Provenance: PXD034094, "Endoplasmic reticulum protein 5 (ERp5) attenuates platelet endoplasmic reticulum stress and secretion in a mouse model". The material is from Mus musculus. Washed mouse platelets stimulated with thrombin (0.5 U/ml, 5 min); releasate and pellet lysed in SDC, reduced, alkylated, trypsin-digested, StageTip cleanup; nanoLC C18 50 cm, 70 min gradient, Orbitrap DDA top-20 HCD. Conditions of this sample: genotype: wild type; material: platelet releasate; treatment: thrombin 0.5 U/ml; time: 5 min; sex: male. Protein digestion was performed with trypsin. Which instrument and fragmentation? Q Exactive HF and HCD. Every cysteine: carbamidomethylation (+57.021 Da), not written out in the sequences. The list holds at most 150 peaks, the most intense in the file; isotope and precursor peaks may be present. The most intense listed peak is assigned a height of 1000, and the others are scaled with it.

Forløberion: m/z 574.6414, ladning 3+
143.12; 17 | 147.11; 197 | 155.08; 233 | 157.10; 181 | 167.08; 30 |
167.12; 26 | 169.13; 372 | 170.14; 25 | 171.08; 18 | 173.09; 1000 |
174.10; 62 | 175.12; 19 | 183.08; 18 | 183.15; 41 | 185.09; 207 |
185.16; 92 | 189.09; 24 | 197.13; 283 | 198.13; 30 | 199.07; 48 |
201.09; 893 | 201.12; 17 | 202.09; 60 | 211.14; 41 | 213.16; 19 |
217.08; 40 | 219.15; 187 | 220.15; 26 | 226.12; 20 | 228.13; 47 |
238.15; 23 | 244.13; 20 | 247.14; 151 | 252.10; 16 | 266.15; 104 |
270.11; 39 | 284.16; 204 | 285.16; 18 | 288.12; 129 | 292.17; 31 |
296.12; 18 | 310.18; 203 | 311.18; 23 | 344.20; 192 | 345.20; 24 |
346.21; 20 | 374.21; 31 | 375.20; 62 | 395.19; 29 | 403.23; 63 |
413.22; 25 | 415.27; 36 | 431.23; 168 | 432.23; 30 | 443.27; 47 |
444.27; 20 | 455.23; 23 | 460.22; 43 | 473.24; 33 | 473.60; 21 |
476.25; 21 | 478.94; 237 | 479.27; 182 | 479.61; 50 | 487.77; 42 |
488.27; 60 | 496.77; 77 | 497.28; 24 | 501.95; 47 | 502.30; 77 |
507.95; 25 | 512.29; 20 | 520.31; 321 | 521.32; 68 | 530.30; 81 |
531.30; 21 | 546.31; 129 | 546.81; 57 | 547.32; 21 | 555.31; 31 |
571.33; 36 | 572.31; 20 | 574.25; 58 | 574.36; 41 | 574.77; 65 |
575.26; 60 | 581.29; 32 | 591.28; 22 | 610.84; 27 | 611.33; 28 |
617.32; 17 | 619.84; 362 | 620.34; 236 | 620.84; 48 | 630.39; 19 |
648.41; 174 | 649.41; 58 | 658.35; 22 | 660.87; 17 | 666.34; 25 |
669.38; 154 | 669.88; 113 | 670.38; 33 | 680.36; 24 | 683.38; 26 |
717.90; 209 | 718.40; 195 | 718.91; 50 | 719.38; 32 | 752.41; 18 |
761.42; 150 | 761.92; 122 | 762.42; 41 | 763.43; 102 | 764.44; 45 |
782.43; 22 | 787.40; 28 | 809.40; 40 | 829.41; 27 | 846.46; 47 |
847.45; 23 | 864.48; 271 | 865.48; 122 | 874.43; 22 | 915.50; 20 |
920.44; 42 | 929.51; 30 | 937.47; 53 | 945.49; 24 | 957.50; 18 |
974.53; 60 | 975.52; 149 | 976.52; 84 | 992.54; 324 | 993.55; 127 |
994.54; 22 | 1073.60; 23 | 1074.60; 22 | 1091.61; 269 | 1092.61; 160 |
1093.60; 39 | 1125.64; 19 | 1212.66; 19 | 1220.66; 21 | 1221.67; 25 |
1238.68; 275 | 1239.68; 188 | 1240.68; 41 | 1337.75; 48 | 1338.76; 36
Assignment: AESPVFVQTDKPIYK
Confidence in the match: firm, 99%
Mods: none
Chemical formula: C80H124N18O24
Error: -0.7 ppm
Explained intensity: 84%
Cleavages seen: 12 of 14
Observed mass: 1720.902 Da
Residues the ladder does not order: A1-E2, P12-I13
Peak identities: 147.11 (y1); 157.10 (internal-SP-CO); 167.08 (internal-SP-H2O); 169.13 (internal-PV-CO); 170.14 (internal-PV-CO 13C); 173.09 (a2); 174.10 (a2 13C); 183.08 (b2-H2O); 183.15 (internal-PI-CO); 185.09 (internal-SP); 189.09 (internal-ES-CO); 197.13 (internal-PV); 198.13 (internal-PV 13C); 199.07 (internal-ES-H2O); 201.09 (b2); 202.09 (b2 13C); 211.14 (internal-PI); 217.08 (internal-ES); 219.15 (internal-VF-CO); 220.15 (internal-VF-CO 13C); 228.13 (internal-VQ); 244.13 (internal-DK); 247.14 (internal-VF); 266.15 (internal-SPV-H2O); 270.11 (b3-H2O); 284.16 (internal-SPV); 285.16 (internal-SPV 13C); 288.12 (b3); 292.17 (y2-H2O); 310.18 (y2); 311.18 (y2 13C); 344.20 (internal-PVF); 345.20 (internal-PVF 13C); 346.21 (internal-VFV); 374.21 (internal-PIY); 375.20 (internal-FVQ); 431.23 (internal-SPVF); 432.23 (internal-SPVF 13C); 443.27 (internal-PVFV); 444.27 (internal-PVFV 13C); 473.24 (internal-QTDK); 476.25 (internal-FVQT); 478.94 (y12^3); 479.27 (y12^3 13C); 479.61 (y12^3 13C2); 487.77 (y8-H2O^2); 496.77 (y8^2); 497.28 (y8^2 13C); 507.95 (y13^3); 520.31 (y4); 521.32 (y4 13C); 546.31 (y9^2); 546.81 (y9^2 13C); 547.32 (y9^2 13C2); 610.84 (y10-H2O^2); 611.33 (y10-NH3^2); 619.84 (y10^2); 620.34 (y10^2 13C); 620.84 (y10^2 13C2); 648.41 (y5); 649.41 (y5 13C); 660.87 (y11-NH3^2); 669.38 (y11^2); 669.88 (y11^2 13C); 670.38 (y11^2 13C2); 717.90 (y12^2); 718.40 (y12^2 13C); 718.91 (y12^2 13C2); 752.41 (y13-H2O^2); 761.42 (y13^2); 761.92 (y13^2 13C); 762.42 (y13^2 13C2); 763.43 (y6); 764.44 (y6 13C); 864.48 (y7); 865.48 (y7 13C); 974.53 (y8-H2O); 975.52 (y8-NH3); 976.52 (y8-NH3 13C); 992.54 (y8); 993.55 (y8 13C); 994.54 (y8 13C2); 1073.60 (y9-H2O); 1074.60 (y9-H2O 13C); 1091.61 (y9); 1092.61 (y9 13C); 1220.66 (y10-H2O); 1221.67 (y10-H2O 13C); 1238.68 (y10); 1239.68 (y10 13C); 1240.68 (y10 13C2); 1337.75 (y11); 1338.76 (y11 13C)